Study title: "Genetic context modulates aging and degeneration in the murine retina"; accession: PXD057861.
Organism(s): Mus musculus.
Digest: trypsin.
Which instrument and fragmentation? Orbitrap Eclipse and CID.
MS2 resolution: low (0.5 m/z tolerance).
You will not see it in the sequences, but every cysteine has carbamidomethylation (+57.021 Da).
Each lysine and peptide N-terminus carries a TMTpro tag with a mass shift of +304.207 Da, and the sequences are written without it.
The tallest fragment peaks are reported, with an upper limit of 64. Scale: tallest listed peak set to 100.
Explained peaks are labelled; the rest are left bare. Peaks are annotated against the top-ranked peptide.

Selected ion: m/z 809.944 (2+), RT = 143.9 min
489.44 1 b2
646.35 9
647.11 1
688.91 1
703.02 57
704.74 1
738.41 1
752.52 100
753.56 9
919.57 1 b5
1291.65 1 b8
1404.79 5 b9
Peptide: ALPFWNEEIVP (prob. 90%)
Mods: only the fixed ones | Formula: C72[13C]7H116N14[15N]2O20 | Monoisotopic mass: 1617.8727 Da | Bonds covered: 4 of 10 | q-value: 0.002 | Protein: Phosphoglycerate mutase 1 (Pgam1, Q9DBJ1) | Measured neutral mass: 1617.873 Da | Stretches of unproven order: A1-L2, P3-W5, N6-E8, V10-P11